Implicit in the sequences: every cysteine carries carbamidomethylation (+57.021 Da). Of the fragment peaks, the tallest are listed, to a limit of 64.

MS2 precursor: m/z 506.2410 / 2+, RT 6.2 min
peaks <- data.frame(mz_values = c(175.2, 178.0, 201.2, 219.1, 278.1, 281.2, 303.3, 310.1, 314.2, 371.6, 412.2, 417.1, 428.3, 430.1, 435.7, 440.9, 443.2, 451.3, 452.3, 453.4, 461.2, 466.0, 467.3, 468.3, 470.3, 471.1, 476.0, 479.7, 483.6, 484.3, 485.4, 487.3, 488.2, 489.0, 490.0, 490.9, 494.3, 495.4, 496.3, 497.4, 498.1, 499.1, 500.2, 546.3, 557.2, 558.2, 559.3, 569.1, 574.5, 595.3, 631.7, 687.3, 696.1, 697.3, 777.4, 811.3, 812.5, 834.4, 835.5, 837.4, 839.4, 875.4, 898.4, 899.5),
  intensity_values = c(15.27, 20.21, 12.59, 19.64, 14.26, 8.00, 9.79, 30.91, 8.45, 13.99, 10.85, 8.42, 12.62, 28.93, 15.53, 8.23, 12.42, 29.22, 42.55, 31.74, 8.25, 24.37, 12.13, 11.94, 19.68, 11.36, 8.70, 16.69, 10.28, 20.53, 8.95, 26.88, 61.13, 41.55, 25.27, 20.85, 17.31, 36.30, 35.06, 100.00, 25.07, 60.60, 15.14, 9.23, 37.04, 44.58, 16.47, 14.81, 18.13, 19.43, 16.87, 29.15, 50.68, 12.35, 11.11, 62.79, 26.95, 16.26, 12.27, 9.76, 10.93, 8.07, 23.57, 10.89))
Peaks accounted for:
y1 175.2
b2 201.2
b4 417.1
y3 466.0
p-H2O++ 497.4
b5 546.3
y4 595.3
y5 696.1
y5 iso1 697.3
y6 811.3
y6 iso1 812.5
b7 837.4
y7 898.4
y7 iso1 899.5
Leading candidate: ISDTEYQR - 99%
Formula: C42H66N12O17
Calculated mass: 1010.4669 Da
Precursor mass error: +0.6 ppm
Explained intensity: 27%
Bond coverage: 6 of 7
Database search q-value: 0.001
Taxon: Leishmania infantum
Order not fixed by the main ion series: Y6-Q7

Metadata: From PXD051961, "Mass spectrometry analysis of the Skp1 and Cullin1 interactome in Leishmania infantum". The material is from Leishmania infantum. Promastigote NP-40 lysates (20 mg protein) immunoprecipitated with anti-myc beads, on-bead trypsin digestion, C18 StageTip desalting; EASY-nLC PicoFrit C18 65 min gradient, Orbitrap Velos DDA top20 CID; Proteome Discoverer/Sequest. The digestion used trypsin. Measured on LTQ Orbitrap Velos (CID). MS2 resolution: low (0.5 m/z tolerance).